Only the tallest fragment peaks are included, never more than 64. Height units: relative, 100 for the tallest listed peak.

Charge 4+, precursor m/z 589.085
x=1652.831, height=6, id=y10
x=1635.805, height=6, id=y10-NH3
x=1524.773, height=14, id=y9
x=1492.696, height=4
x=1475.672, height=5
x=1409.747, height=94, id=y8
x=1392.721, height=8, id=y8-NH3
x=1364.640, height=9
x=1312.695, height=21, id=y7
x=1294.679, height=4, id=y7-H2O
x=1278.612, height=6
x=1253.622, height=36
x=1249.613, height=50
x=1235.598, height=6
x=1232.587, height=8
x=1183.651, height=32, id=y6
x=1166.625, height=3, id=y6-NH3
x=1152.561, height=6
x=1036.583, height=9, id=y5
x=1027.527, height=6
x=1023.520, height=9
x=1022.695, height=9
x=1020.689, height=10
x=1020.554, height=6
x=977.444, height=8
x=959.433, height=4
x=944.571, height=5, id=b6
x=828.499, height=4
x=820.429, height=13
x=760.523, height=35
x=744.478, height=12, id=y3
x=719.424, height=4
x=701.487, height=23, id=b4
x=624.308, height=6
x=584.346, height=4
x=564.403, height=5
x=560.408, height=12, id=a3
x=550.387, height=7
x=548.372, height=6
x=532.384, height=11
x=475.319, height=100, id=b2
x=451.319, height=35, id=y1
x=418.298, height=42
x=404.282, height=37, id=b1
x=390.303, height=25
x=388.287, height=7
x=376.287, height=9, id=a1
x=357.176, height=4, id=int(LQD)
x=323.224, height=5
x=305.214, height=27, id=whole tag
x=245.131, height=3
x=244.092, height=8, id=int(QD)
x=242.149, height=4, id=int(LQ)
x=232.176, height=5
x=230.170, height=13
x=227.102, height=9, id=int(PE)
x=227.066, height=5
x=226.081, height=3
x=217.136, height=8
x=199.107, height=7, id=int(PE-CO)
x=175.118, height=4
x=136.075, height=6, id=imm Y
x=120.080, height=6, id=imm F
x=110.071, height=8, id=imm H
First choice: [+304.2071]-VALLQDPEFYEHRK[+304.2071]
ID confidence: confident, 99%
Mods: a TMTpro tag on the N-terminus and a TMTpro tag on K14; Formula: C96[13C]14H171N23[15N]4O29; Matched intensity: 56%; Neutral mass: 2352.311 Da; Order taken from the database: Y10-E11, H12-R13

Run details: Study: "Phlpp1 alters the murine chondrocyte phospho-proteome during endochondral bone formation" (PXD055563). The sample comes from Mus musculus. Conditions of this sample: material: chondrocytes; extract: total protein (unenriched); fraction: 10. Enzyme: trypsin. Recorded on Orbitrap Fusion Lumos.